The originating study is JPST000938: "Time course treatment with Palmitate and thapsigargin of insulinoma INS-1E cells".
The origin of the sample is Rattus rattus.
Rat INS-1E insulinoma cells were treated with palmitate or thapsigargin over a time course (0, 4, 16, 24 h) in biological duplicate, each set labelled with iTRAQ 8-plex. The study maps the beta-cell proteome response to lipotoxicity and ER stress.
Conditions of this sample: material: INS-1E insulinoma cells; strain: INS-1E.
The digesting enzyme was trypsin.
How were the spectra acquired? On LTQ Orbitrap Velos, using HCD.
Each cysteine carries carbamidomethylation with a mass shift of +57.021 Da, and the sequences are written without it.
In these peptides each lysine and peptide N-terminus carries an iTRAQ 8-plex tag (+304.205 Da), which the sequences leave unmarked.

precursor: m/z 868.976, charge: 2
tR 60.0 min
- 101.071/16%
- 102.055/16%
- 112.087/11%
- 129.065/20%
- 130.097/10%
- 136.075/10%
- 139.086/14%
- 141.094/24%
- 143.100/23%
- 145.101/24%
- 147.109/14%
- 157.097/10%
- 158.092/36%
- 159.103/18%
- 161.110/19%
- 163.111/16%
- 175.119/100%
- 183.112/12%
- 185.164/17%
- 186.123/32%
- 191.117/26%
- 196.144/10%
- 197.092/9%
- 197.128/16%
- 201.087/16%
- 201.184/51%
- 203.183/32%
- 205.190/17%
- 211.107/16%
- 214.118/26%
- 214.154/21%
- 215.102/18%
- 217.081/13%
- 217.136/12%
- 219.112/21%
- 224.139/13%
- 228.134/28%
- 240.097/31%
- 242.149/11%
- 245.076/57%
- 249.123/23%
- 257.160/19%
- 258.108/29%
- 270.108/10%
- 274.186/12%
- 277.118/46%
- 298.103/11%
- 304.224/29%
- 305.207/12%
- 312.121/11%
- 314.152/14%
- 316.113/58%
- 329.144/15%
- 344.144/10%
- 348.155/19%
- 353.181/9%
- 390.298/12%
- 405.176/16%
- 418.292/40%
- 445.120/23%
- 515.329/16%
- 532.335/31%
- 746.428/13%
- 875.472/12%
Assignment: LNVDEAFEQLVR, 99%
PTMs: only the fixed ones | Molecular formula: C70[13C]7H125N20[15N]O24 | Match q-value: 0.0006
Ion assignments: {"101.071": "immonium Q", "102.055": "immonium E", "112.087": "immonium R-NH3", "158.092": "y(1)-NH3+", "175.119": "y(1)+", "257.160": "y(2)-NH3+", "274.186": "y(2)+", "298.103": "internal DEA-H2O", "305.207": "cleaved tag", "316.113": "internal DEA", "329.144": "internal NVD", "344.144": "internal VDE", "348.155": "internal EAF", "390.298": "a(1)+", "405.176": "internal FEQ", "418.292": "b(1)+", "515.329": "y(4)+", "532.335": "b(2)+", "746.428": "b(4)+", "875.472": "b(5)+"}